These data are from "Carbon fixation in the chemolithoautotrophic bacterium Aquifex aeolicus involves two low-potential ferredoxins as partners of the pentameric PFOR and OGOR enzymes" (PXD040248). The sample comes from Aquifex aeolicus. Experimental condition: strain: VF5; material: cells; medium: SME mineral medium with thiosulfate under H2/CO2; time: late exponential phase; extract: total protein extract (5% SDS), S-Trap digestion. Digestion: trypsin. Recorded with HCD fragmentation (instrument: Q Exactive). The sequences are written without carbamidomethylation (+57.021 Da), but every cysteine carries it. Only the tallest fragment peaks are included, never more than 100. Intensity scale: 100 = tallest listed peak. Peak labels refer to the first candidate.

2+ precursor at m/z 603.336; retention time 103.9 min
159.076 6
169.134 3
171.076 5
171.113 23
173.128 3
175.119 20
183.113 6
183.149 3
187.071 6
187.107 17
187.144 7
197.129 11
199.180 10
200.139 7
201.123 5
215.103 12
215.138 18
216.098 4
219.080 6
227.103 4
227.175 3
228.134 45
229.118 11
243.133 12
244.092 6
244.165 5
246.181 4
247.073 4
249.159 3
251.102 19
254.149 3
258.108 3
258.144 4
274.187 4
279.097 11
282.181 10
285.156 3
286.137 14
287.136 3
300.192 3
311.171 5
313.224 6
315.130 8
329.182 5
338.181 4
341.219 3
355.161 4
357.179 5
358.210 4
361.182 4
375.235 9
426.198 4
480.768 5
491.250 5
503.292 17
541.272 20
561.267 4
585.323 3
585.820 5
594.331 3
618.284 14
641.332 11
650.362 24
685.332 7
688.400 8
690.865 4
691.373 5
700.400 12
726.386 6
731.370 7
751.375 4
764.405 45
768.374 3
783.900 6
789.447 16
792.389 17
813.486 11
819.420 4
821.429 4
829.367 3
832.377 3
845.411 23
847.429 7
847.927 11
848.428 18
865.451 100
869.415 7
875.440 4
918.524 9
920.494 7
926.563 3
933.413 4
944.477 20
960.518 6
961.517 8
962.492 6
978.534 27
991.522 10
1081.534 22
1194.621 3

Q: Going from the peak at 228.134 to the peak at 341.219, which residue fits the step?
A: The spacing comes out at 113.085. That corresponds to leucine or isoleucine (L/I), residue mass 113.084.

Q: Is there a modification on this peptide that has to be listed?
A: No modification to report.

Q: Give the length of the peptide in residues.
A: The peptide is 11 residues long.

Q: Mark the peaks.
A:
y1+	175.119
y2+	274.187
y3+	375.235
y4+	503.292
y5+	650.362
y6+	764.405
y7+	865.451
y8+	978.534
b3+	228.134
b4+	341.219
y3-NH3+	358.210
y7-NH3+	848.428
y8-H2O+	960.518
y8-NH3+	961.517
y8-H2O++	480.768
a3+	200.139
a4+	313.224
parent-H2O++	594.331
int(LTN-H2O)	311.171
int(LTN)	329.182

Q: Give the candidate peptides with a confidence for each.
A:
* GGLLTNFQTVR [high, 99%]

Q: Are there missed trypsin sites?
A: No, none.

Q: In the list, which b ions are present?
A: b3 and b4.

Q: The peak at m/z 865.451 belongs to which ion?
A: What appears at m/z 865.451 is y7+, namely the last 7 residues (TNFQTVR), charge 1+.

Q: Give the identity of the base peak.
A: Peak at m/z 865.451, assigned y7+: the last 7 residues (TNFQTVR), charge 1+.